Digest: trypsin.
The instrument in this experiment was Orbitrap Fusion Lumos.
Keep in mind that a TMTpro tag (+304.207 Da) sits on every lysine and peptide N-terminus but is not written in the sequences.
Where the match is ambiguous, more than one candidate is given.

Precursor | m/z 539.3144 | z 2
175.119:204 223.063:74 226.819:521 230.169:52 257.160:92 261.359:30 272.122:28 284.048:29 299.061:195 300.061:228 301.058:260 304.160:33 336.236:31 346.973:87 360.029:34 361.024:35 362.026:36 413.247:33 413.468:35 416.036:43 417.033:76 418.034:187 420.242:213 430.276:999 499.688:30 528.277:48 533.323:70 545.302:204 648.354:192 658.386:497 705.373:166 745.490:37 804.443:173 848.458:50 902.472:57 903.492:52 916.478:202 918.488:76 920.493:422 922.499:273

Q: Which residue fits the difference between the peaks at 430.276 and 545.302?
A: A residue mass of 115.027, that of asparagine (N) with deamidation, matches the observed gap of 115.026.

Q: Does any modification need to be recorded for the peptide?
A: Yes, list deamidation on N3.

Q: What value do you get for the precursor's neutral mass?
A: The expression (m/z − 1.00728) × 2 evaluates to 1076.614 Da.

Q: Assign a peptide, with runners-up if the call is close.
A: DIN[+0.9840]GVVR
ID confidence: confident
Close rivals: none in contention

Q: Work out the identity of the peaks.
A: 175.119 is y1, 257.160 is y2-NH3, 272.122 is internal N[+0.9840]GV, 413.247 is y4-NH3, 420.242 is b1, 430.276 is y4, 528.277 is y5-NH3, 533.323 is b2, 545.302 is y5, 648.354 is b3, 658.386 is y6, 705.373 is b4, 804.443 is b5